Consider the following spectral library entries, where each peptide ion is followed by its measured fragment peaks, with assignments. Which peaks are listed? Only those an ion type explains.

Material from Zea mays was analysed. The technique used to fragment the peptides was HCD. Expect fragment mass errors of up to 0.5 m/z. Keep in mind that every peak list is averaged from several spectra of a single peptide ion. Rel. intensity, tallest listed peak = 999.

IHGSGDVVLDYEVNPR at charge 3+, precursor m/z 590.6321
136.05  446 <imm. Y>
175.08  165 <y1>
251.13  209 <b2>
255.07  131 <y2-NH3>
272.09  164 <y2>
386.15  164 <y3>
485.24  434 <y4>
486.22  133 <y4 isotope>
549.24  65 <b6-H2O>
567.23  150 <b6>
568.17  72 <b6 isotope>
614.27  339 <y5>
615.24  116 <y5 isotope>
638.33  122 <a7>
648.31  60 <b7-H2O>
666.33  652 <b7>
667.29  243 <b7 isotope>
693.28  999 <b13++>
765.33  361 <b8>
766.35  211 <b8 isotope>
777.36  519 <y6>
778.39  257 <y6 isotope>
874.34  51 <y7-H2O>
892.41  423 <y7>
893.35  226 <y7 isotope>
993.40  131 <b10>
994.41  55 <b10 isotope>
1005.46  241 <y8>
1006.45  123 <y8 isotope>
How sure: near certain

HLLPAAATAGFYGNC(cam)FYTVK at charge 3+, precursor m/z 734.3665
135.98  847 <imm. Y>
147.13  216 <y1>
223.23  92 <a2>
246.25  115 <y2>
251.15  326 <b2>
302.30  99 <b6++>
337.84  107 <b7++>
346.27  292 <b3-H2O>
347.27  379 <y3>
364.28  315 <b3>
388.38  318 <b8++>
452.34  228 <b10++>
510.41  265 <y4>
511.37  73 <y4 isotope>
525.74  63 <b11++>
532.42  294 <b5>
533.45  117 <b5 isotope>
575.47  75 <a6>
576.43  119 <y9++>
603.45  581 <b6>
604.43  210 <b6 isotope>
646.49  81 <a7>
657.48  182 <y5>
674.49  550 <b7>
675.51  183 <b7 isotope>
757.55  298 <b8-H2O>
758.51  123 <b8-H2O isotope>
775.57  164 <b8>
817.49  254 <y6>
818.56  83 <y6 isotope>
828.60  64 <b9-H2O>
846.51  121 <b9 or b16++>
903.59  772 <b10>
904.57  243 <b10 isotope>
931.55  216 <y7>
932.56  131 <y7 isotope>
971.49  99 <y8-NH3>
988.55  999 <y8>
989.54  368 <y8 isotope>
1050.62  296 <b11>
1051.65  146 <b11 isotope>
1151.57  600 <y9>
1152.60  246 <y9 isotope>
1298.61  110 <y10>
1299.74  65 <y10 isotope>
1355.76  297 <y11>
1356.71  164 <y11 isotope>
How sure: near certain